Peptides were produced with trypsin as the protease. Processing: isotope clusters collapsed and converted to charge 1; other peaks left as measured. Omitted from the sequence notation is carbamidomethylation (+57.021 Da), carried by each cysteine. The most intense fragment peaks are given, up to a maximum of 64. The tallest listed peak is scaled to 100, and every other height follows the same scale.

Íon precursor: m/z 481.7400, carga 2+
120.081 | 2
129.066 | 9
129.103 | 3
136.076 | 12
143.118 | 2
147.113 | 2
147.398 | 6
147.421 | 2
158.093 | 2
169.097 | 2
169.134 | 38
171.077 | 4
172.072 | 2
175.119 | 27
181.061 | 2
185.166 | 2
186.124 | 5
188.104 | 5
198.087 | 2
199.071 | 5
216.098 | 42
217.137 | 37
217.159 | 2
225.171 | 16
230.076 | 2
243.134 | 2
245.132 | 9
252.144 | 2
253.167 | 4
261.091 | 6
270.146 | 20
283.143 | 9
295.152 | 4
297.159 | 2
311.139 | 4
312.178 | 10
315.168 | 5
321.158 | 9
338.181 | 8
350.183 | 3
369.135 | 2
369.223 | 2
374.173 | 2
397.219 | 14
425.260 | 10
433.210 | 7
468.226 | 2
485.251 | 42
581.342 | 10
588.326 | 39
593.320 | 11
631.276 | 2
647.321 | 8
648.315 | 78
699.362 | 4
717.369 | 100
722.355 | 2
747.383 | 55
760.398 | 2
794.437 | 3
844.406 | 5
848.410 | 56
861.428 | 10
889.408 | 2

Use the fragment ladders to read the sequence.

The precursor appears at m/z 481.7400 with charge 2+; its neutral mass is 961.465 Da.

Take water plus a proton (19.018) as the start and read the y series from the C-terminus:
y1 175.119: +156.101 = R
y2 338.181: +163.062 = Y
y3 485.251: +147.070 = F
y4 648.315: +163.064 = Y
y5 747.383: +99.068 = V
y6 861.428: +114.045 = N
Gap between the last y ion and the whole peptide (MH+): 101.04 = T

From the N-terminus, the b series, with one proton (1.007) as its origin:
b2 216.098: +215.091 = a gap that fits N + T, or Q + S (order open)
b3 315.168: +99.070 = V

The assignment is TNVYFYR, and calculation gives its mass as 961.466 Da.

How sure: very strong, 99%
Annotation:
175.119: y1
338.181: y2
485.251: y3
648.315: y4
747.383: y5
861.428: y6
216.098: b2
315.168: b3
158.093: y1-NH3
321.158: y2-NH3
468.226: y3-NH3
844.406: y6-NH3
198.087: b2-H2O
199.071: b2-NH3
297.159: b3-H2O
188.104: a2
120.081: F immonium
136.076: Y immonium